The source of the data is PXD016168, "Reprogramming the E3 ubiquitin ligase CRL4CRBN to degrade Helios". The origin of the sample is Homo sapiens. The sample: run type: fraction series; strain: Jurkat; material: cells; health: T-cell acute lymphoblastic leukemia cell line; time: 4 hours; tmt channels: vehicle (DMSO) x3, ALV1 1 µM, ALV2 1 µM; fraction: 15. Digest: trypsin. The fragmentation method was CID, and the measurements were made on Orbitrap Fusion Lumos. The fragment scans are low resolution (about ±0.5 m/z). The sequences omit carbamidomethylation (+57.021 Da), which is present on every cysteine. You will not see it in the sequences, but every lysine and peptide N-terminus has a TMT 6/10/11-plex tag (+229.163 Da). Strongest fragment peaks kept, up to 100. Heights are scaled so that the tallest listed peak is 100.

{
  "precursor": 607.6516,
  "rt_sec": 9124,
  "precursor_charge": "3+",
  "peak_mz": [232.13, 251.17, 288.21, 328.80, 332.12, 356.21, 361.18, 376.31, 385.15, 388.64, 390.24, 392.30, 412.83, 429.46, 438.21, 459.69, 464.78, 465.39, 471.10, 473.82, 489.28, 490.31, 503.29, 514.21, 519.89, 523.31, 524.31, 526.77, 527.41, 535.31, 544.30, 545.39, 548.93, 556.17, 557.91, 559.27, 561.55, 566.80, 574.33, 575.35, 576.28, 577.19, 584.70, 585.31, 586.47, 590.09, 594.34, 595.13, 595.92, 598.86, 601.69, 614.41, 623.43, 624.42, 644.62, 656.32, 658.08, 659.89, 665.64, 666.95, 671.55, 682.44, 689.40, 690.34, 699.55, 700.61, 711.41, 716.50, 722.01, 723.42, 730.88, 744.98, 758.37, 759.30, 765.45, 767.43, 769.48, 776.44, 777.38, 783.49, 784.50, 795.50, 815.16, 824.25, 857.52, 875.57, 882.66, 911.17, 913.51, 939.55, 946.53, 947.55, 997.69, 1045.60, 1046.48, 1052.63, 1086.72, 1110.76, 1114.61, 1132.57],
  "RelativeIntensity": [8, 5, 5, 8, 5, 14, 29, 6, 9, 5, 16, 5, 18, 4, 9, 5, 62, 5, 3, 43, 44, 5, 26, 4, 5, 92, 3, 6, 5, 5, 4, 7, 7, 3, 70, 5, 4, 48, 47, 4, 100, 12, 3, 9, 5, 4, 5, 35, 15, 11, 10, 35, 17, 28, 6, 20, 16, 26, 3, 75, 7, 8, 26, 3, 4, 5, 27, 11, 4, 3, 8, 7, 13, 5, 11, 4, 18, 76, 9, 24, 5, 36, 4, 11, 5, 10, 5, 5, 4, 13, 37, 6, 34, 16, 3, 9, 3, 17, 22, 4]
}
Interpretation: SAFFTYVSLSQEGR
How sure: 99%
PTMs: only the fixed ones
Calculated mass: 1819.9308 Da
Organism: Homo sapiens
Measured neutral mass: 1819.933 Da
Peptide ends: one end was not made by the enzyme
Stretches of unproven order: S1-F3
Fragment annotation:
232.13  y(2)
361.18  y(3)
438.21  y(8)++
473.82  b(6)++
489.28  y(4)
490.31  y(4) isotope
519.89  y(9)++
523.31  b(7)++
535.31  b(3)
557.91  b(8)-H2O++
559.27  y(5)-NH3
566.80  b(8)++
576.28  y(5)
577.19  y(5) isotope
601.69  prec-H2O+++
614.41  b(9)-H2O++
623.43  b(9)++
658.08  b(10)-H2O++
666.95  b(10)++
682.44  b(4)
689.40  y(6)
690.34  y(6) isotope
730.88  b(11)++
758.37  y(7)-H2O
759.30  y(7)-H2O isotope
765.45  b(5)-H2O
776.44  y(7)
777.38  y(7) isotope
783.49  b(5)
784.50  b(5) isotope
795.50  b(12)++
824.25  b(13)++
857.52  y(8)-H2O
875.57  y(8)
946.53  b(6)
947.55  b(6) isotope
1045.60  b(7)
1046.48  b(7) isotope
1114.61  b(8)-H2O
1132.57  b(8)